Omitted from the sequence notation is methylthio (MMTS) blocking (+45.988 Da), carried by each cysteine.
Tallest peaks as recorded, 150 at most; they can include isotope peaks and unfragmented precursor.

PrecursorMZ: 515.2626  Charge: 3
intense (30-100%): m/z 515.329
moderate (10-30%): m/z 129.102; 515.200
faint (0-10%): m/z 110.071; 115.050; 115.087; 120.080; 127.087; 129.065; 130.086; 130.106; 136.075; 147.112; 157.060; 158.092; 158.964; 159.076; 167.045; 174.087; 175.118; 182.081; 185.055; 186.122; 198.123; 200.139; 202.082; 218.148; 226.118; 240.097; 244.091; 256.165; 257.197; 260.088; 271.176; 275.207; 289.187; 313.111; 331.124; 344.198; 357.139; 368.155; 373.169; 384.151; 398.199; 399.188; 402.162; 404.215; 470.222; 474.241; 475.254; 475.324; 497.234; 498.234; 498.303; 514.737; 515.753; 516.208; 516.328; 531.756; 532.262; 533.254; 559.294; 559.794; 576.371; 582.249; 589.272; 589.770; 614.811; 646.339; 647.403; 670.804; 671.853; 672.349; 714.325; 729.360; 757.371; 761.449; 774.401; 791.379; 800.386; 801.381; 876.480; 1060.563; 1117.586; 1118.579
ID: SNPQGPSDNATSIKK
Estimated confidence: secure
PTMs: none; Chemical formula: C63H106N20O25; Monoisotopic mass: 1542.7638 Da; Precursor error: +1.4 ppm; Protein's organism: Saccharomyces cerevisiae
Peak assignments:
129.102 → y1-H2O
1117.586 → y11
671.853 → y13²⁺
202.082 → b2
402.162 → internal-DNAT
147.112 → y1
576.371 → y5
475.324 → y4
174.087 → a2
185.055 → b2-NH3
614.811 → y12-NH3²⁺
130.086 → y1-NH3
1118.579 → y11+i
672.349 → y13²⁺+i
275.207 → y2
1060.563 → y10
559.294 → y11²⁺
647.403 → y6
559.794 → y11²⁺+i
582.249 → internal-PQGPSD
257.197 → y2-H2O
357.139 → internal-GPSD
876.480 → y8
761.449 → y7
130.106 → y1-H2O+i
Looks chimeric with: EQQLEDAAK, 2+, precursor 516.25. Ions: y2 218.148, y3 289.187, y4 404.215, y5 533.254, y6 646.339, y7 774.401

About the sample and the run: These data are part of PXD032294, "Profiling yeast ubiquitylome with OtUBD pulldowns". The sample is from Saccharomyces cerevisiae. Sample details: material: whole cell lysate, affinity pulldown eluate; medium: YPD; time: mid-exponential phase. The digest was prepared with trypsin. Instrument: Q Exactive.